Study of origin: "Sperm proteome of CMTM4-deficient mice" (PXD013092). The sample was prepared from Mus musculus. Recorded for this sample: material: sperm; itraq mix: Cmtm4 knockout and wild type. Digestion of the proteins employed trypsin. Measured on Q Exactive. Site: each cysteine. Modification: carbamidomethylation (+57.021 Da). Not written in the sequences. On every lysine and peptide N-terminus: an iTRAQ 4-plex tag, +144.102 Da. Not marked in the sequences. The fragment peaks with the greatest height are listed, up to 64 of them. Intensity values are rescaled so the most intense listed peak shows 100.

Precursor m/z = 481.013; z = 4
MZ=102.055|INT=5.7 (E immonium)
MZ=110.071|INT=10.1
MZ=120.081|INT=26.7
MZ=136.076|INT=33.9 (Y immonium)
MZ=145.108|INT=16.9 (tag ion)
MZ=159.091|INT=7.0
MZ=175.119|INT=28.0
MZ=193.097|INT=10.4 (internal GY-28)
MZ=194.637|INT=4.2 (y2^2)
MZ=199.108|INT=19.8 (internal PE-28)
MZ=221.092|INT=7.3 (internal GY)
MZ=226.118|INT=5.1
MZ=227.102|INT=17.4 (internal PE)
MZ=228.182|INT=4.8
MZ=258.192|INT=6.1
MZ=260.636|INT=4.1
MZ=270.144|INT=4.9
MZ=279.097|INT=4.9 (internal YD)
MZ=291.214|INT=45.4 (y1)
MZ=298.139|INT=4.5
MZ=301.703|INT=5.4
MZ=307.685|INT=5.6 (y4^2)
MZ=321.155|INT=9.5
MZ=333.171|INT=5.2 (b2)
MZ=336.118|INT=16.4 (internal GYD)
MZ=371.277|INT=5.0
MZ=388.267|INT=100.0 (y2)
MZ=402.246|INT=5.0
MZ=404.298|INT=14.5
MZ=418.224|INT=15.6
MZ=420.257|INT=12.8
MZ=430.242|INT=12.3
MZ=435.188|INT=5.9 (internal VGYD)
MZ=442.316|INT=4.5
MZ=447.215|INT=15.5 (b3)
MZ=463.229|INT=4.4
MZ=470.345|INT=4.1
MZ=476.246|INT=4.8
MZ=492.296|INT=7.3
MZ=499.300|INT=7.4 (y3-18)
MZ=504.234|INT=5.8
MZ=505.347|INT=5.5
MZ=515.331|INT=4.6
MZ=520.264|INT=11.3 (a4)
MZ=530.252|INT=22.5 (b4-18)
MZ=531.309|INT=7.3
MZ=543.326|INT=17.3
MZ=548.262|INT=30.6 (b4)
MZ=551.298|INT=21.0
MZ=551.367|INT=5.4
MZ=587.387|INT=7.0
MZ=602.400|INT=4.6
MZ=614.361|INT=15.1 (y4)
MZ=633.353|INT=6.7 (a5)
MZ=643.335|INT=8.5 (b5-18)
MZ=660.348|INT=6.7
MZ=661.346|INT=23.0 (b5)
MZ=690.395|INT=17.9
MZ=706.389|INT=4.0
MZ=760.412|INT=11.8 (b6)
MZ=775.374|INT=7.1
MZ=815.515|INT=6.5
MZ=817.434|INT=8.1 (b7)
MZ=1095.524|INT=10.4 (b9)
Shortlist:
1) GMNTLVGYDLVPEPK (confident, 99%)
Formula: C81[13C]6H141N19[15N]2O25S
Theoretical neutral mass: 1920.0270 Da
Bond coverage: 10 of 14
Protein match: Cytochrome c oxidase subunit 5A, mitochondrial (Cox5a, P12787)
Position in protein: 69-83
Order taken from the database: G1-M2, Y8-D9, L10-V11, P12-E13